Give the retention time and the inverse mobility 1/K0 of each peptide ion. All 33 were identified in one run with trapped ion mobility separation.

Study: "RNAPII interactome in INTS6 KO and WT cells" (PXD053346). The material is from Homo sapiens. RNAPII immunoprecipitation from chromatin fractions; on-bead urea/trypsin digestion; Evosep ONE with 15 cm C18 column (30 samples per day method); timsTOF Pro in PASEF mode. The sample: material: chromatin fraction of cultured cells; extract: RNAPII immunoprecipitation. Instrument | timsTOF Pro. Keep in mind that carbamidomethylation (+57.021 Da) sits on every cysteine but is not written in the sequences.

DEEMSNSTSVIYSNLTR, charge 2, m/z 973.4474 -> 1/K0 1.116, RT 29.2 min
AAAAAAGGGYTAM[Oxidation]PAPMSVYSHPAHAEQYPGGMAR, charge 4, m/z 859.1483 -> 1/K0 0.947, RT 20.7 min
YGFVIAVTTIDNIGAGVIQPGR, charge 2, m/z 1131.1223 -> 1/K0 1.259, RT 42.8 min
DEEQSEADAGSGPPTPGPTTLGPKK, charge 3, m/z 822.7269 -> 1/K0 0.911, RT 16.3 min
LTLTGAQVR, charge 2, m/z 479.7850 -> 1/K0 0.817, RT 17.3 min
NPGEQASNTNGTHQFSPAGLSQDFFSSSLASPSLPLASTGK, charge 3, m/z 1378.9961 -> 1/K0 1.206, RT 40.1 min
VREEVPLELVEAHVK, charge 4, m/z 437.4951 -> 1/K0 0.759, RT 26.7 min
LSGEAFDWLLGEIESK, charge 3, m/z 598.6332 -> 1/K0 0.850, RT 42.8 min
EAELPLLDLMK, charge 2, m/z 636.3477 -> 1/K0 0.933, RT 42.4 min
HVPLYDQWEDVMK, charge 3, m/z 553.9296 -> 1/K0 0.830, RT 31.0 min
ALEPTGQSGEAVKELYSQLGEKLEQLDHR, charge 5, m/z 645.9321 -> 1/K0 0.880, RT 39.0 min
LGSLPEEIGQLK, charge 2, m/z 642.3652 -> 1/K0 0.940, RT 28.8 min
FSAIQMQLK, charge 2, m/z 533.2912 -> 1/K0 0.842, RT 25.2 min
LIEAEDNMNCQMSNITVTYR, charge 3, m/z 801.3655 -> 1/K0 0.947, RT 28.2 min
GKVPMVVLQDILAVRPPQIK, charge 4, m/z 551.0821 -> 1/K0 0.833, RT 40.0 min
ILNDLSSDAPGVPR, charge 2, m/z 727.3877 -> 1/K0 0.976, RT 23.9 min
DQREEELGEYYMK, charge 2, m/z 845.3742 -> 1/K0 1.044, RT 21.0 min
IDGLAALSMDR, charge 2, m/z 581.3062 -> 1/K0 0.879, RT 28.8 min
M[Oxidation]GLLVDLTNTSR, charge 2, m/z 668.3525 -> 1/K0 0.928, RT 28.9 min
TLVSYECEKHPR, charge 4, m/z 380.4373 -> 1/K0 0.695, RT 10.4 min
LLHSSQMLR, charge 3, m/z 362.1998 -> 1/K0 0.722, RT 12.9 min
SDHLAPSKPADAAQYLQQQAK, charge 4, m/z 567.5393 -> 1/K0 0.855, RT 19.2 min
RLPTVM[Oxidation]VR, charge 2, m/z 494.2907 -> 1/K0 0.830, RT 14.1 min
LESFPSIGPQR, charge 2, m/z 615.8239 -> 1/K0 0.885, RT 24.8 min
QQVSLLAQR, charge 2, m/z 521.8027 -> 1/K0 0.856, RT 18.0 min
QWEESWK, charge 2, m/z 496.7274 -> 1/K0 0.871, RT 18.8 min
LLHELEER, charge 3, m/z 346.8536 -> 1/K0 0.695, RT 13.6 min
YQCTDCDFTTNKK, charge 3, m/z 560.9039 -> 1/K0 0.816, RT 10.6 min
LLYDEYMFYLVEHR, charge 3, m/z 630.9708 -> 1/K0 0.868, RT 41.1 min
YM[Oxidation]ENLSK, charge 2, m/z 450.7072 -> 1/K0 0.808, RT 8.0 min
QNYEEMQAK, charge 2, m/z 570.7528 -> 1/K0 0.859, RT 10.1 min
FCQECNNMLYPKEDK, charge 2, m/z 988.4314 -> 1/K0 1.105, RT 16.8 min
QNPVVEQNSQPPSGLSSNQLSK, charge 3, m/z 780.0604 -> 1/K0 0.943, RT 18.7 min